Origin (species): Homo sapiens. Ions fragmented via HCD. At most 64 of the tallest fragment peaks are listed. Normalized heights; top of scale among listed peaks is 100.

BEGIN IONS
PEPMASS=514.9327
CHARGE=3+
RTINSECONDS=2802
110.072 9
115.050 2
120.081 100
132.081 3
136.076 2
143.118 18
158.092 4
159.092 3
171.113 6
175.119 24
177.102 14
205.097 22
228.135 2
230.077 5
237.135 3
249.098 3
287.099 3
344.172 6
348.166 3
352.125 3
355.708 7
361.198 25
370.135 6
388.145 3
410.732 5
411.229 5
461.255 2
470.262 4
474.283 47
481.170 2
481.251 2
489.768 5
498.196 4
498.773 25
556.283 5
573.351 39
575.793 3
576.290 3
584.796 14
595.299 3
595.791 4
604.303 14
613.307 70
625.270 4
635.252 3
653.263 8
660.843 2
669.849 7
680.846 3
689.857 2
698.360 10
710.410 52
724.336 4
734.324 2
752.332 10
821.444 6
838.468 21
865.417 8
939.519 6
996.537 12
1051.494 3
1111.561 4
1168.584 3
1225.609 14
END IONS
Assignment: FGIGGDGTQHVLWR
P(correct): 0.99
Mods: none | Theoretical neutral mass: 1541.7739 Da | Error: +1.5 ppm | Bond coverage: 13 of 13 | Protein: Platelet-activating factor acetylhydrolase IB subunit alpha1 (PAFAH1B3, Q15102) | Precursor neutral mass: 1541.776 Da
Peak labels:
immonium H 110.072
internal-GG 115.050
immonium F 120.081
internal-GI-CO 143.118
y1-NH3 158.092
immonium W 159.092
internal-GI 171.113
y1 175.119
a2 177.102
b2 205.097
internal-GIG 228.135
internal-GGD 230.077
internal-HV 237.135
internal-GGDG 287.099
y2-NH3 344.172
y5++ 355.708
y2 361.198
y6-NH3++ 411.229
y7-H2O++ 461.255
y7++ 470.262
y3 474.283
y8-H2O++ 489.768
y8++ 498.773
y9++ 556.283
y4 573.351
y10-H2O++ 575.793
y10-H2O++ isotope 576.290
y10++ 584.796
y11-H2O++ 604.303
y11++ 613.307
y12-H2O++ 660.843
y12++ 669.849
y13++ 698.360
y5 710.410
y6-NH3 821.444
y6 838.468
y7 939.519
y8 996.537
b11-H2O 1051.494
y9 1111.561
y10 1168.584
y11 1225.609